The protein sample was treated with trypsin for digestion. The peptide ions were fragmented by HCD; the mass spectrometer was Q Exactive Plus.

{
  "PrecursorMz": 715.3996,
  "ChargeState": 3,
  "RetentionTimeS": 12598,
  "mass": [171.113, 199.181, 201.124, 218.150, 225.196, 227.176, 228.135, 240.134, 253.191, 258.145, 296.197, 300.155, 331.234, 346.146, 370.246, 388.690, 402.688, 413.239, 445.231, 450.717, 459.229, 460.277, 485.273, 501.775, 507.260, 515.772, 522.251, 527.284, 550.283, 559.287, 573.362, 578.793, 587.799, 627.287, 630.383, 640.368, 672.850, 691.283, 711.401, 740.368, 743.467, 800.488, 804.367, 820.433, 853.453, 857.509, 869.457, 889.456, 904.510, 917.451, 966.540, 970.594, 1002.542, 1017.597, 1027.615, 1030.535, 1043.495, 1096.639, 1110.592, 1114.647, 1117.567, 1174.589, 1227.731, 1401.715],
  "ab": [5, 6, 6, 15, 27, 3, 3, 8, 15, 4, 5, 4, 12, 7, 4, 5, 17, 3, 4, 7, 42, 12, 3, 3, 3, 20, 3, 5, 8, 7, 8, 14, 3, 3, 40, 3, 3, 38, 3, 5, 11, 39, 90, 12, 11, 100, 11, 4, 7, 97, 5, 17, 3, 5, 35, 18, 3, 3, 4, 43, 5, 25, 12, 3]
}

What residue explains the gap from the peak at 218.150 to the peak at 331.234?
The step is 113.084; leucine or isoleucine (L/I) has residue mass 113.084 and matches it.

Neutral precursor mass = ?
Evaluating 3 × (m/z − 1.00728) gives 2143.177 Da.

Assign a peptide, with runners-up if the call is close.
{"RM[Oxidation]ANSDILLSGLGGLGLEIAK": "confident"}

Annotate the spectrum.
171.113 = internal GL | 199.181 = internal IL-CO | 201.124 = y2-NH3+ | 218.150 = y2+ | 227.176 = internal IL | 228.135 = internal GLG | 240.134 = internal LSG-H2O | 258.145 = internal LSG | 300.155 = internal GLE | 331.234 = y3+ | 346.146 = b6++ | 402.688 = b7++ | 413.239 = internal LGLE | 450.717 = b8-NH3++ | 459.229 = b8++ | 460.277 = y4+ | 507.260 = b9-NH3++ | 515.772 = b9++ | 550.283 = b10-H2O++ | 559.287 = b10++ | 573.362 = y5+ | 578.793 = b11-H2O++ | 587.799 = b11++ | 627.287 = b6-CH4SO+ | 630.383 = y6+ | 672.850 = b13++ | 691.283 = b6+ | 740.368 = b7-CH4SO+ | 743.467 = y7+ | 800.488 = y8+ | 804.367 = b7+ | 853.453 = b8-CH4SO+ | 857.509 = y9+ | 889.456 = a8+ | 917.451 = b8+ | 966.540 = b9-CH4SO+ | 970.594 = y10+ | 1002.542 = a9+ | 1027.615 = y11+ | 1030.535 = b9+ | 1096.639 = y12-H2O+ | 1110.592 = b11-CH4SO+ | 1114.647 = y12+ | 1117.567 = b10+ | 1174.589 = b11+ | 1227.731 = y13+ | 1401.715 = b14+